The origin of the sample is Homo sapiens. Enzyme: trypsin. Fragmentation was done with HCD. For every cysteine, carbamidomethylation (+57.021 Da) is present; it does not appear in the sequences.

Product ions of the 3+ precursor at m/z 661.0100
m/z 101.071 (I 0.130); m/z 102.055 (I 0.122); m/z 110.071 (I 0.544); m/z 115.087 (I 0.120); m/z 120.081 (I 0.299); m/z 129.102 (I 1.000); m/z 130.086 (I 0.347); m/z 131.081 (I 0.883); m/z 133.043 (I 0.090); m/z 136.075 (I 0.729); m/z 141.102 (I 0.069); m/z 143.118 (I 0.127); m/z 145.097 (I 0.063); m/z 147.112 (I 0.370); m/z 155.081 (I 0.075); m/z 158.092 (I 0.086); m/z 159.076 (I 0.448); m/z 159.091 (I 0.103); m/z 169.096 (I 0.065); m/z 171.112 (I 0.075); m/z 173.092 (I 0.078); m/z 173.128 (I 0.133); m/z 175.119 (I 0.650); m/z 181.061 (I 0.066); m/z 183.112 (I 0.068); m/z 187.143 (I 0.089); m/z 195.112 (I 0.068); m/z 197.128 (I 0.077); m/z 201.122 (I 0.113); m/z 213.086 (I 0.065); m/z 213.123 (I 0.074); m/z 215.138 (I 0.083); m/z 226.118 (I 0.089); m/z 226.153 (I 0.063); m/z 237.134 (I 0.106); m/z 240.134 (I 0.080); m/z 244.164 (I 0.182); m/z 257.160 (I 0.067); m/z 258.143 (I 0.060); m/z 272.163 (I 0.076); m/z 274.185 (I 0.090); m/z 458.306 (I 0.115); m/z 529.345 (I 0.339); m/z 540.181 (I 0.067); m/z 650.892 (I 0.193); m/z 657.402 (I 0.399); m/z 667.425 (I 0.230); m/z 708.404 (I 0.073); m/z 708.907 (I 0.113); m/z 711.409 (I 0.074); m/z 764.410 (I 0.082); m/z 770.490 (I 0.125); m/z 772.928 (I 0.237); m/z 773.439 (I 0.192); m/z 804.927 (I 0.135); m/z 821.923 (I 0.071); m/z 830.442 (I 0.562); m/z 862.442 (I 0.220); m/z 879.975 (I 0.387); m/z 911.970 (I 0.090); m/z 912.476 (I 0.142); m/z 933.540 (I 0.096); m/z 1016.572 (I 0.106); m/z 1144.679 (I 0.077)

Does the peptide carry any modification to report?
Reportable modification: yes; oxidation on M9.

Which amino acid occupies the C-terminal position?
Arginine, symbol R.

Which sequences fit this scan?
1) SAVDEDRKM[Oxidation]YLQAAIVR | 99%

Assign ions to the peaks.
| m/z | ion |
|---|---|
| 175.119 | y1 |
| 274.185 | y2 |
| 458.306 | y4 |
| 529.345 | y5 |
| 657.402 | y6 |
| 770.490 | y7 |
| 933.540 | y8 |
| 804.927 | y13^2 |
| 862.442 | y14^2 |
| 911.970 | y15^2 |
| 159.076 | b2 |
| 258.143 | b3 |
| 158.092 | y1-NH3 |
| 257.160 | y2-NH3 |
| 1144.679 | y10-CH4SO |
| 772.928 | y13-CH4SO^2 |
| 830.442 | y14-CH4SO^2 |
| 879.975 | y15-CH4SO^2 |
| 240.134 | b3-H2O |
| 131.081 | a2 |
| 101.071 | imm Q |
| 102.055 | imm E |
| 136.075 | imm Y |
| 912.476 | y15^2 iso1 |

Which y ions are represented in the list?
y1, y2, y4, y5, y6, y7, y8, y13, y14 and y15.

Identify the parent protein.
Cullin-2 (CUL2, Q13617), residues 670 to 686.

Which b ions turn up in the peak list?
b2 and b3.

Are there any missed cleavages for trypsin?
Missed sites: 2, after R7 and K8.